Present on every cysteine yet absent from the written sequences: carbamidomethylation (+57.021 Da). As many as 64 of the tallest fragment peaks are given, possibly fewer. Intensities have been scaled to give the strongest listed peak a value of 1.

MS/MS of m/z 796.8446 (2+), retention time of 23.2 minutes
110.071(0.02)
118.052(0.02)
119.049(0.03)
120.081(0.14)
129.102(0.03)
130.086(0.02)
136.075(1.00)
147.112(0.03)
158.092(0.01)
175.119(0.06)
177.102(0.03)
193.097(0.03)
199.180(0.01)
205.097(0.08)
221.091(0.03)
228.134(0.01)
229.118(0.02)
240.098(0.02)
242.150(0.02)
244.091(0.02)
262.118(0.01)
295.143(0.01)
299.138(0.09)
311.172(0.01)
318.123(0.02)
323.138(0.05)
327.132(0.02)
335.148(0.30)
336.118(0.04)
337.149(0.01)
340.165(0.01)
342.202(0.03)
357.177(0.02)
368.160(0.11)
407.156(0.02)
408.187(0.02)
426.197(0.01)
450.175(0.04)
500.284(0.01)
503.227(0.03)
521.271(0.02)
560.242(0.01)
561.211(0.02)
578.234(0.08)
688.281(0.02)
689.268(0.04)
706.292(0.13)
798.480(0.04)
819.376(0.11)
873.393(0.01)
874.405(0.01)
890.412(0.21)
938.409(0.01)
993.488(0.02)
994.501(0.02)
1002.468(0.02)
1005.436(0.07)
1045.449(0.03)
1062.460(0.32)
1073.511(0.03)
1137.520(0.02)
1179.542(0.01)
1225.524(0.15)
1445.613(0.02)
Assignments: 175.119 y1 +R, 335.148 y2 +C, 450.175 y3 +D, 578.234 y4 +Q, 706.292 y5 +Q, 819.376 y6 +L, 890.412 y7 +A, 1005.436 y8 +D, 503.227 y8(2+), 1062.460 y9 +G, 1225.524 y10 +Y, 1445.613 y12 +GY, 205.097 b2 +FG, 368.160 b3 +Y, 158.092 y1-NH3, 318.123 y2-NH3, 561.211 y4-NH3, 688.281 y5-H2O, 689.268 y5-NH3, 873.393 y7-NH3, 177.102 a2, 340.165 a3, 193.097 internal GY-CO, 221.091 internal GY, 242.150 internal LQ, 244.091 internal QD, 299.138 internal YY-CO, 327.132 internal YY, 336.118 internal YGD, 357.177 internal GDAL, 407.156 internal YGDA, 120.081 imm F, 136.075 imm Y
Interpretation: FGYYGDALQQDCR
Match confidence: 99%
Lower-ranked matches: none
Modified residues: only the fixed ones
Calculated monoisotopic mass: 1591.6725 Da
Bonds covered: 12 of 12
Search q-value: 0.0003
Taxon: Homo sapiens
Observed mass: 1591.675 Da
Stretches of unproven order: none

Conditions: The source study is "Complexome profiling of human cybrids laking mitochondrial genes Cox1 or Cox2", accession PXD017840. Taxon: Homo sapiens. Sample conditions: run type: fraction series; strain: 143B osteosarcoma-derived cybrid; genotype: lacking mitochondrial MT-CO2 (Cox2); extract: blue-native gel slice, in-gel tryptic digest; fraction: 37. The proteins were cleaved with trypsin. Precursors were fragmented using HCD; instrument: Q Exactive.